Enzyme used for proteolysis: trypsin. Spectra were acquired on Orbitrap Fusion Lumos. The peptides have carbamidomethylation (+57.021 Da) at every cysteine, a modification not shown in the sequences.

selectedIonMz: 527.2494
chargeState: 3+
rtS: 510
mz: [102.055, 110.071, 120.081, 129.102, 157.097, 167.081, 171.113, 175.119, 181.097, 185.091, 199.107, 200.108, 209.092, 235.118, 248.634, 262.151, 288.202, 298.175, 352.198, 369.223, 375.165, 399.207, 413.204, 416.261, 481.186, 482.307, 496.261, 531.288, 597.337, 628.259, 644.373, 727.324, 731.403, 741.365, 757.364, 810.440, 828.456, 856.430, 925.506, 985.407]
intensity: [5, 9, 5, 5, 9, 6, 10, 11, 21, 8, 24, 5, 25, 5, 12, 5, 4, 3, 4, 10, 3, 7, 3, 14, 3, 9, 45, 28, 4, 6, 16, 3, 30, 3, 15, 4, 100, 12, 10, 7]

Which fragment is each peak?
102.055 imm. E | 110.071 imm. H | 120.081 imm. F | 175.119 y1 | 185.091 a2 | 200.108 y3++ | 248.634 y4++ | 262.151 y2 | 399.207 y3 | 481.186 b4 | 496.261 y4 | 628.259 b5 | 727.324 b6 | 985.407 b8

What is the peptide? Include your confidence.
DPMHFVEEVPHSR
P(correct): 0.99
Other candidates: none
Further peaks fit a co-eluting peptide: EPPSLDQLR [z=2] - 288.202 y2 | 416.261 y3 | 531.288 y4 | 644.373 y5 | 731.403 y6 | 828.456 y7 | 925.506 y8